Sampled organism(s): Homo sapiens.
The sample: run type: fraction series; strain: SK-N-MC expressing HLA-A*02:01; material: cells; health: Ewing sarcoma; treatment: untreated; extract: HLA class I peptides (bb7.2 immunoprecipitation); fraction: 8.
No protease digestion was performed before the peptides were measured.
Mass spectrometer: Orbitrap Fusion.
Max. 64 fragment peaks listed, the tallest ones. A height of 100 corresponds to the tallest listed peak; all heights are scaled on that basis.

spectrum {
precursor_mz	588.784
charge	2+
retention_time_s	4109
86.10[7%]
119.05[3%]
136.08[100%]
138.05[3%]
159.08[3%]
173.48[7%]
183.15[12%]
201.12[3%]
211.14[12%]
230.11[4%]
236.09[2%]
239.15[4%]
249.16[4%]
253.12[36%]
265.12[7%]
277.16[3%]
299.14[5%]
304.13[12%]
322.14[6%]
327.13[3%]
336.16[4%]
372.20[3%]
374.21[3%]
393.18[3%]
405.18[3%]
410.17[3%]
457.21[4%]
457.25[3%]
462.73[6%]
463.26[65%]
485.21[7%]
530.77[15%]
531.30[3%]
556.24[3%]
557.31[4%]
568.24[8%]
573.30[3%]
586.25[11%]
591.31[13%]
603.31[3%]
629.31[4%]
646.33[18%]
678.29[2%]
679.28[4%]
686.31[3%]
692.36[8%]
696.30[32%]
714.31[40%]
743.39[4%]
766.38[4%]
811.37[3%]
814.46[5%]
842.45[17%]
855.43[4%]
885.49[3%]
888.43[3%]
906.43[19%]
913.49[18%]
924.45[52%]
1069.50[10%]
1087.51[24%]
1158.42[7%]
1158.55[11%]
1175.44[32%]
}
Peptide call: GTYYTQPLYA (0.99)
Chemical formula: C56H77N11O17
Monoisotopic mass: 1175.5499 Da
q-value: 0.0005
From protein: Myelin-associated neurite-outgrowth inhibitor (FAM168B, A1KXE4)
Order not fixed by the main ion series: G1-T2
What each peak is: imm(Y) (136.08), y4 (463.26), b8 (924.45), b6 (714.31), y2 (253.12), b6-H2O (696.30), b9 (1087.51), b8-H2O (906.43), y5 (591.31), internal PL-CO (183.15), internal PL (211.14), b3-H2O (304.13), b5 (586.25), b9-H2O (1069.50), y6 (692.36), b5-H2O (568.24), imm(L/I) (86.10), b4 (485.21), b3 (322.14), internal YY-CO (299.14), internal TQ (230.11), internal LY-CO (249.16), y7 (855.43), a4 (457.21), internal PLY (374.21), internal YY (327.13), b7 (811.37), internal YYTQ (556.24), internal LY (277.16), internal YTQ (393.18), b2 (159.08), a6 (686.31)
Likely interfering peptide: RLFNDPVAM(+15.99)V (2+, m/z 589.31): y2 (265.12), y3 (336.16), b4 (531.30), b5 (646.33), b6 (743.39), b7 (842.45), b8 (913.49)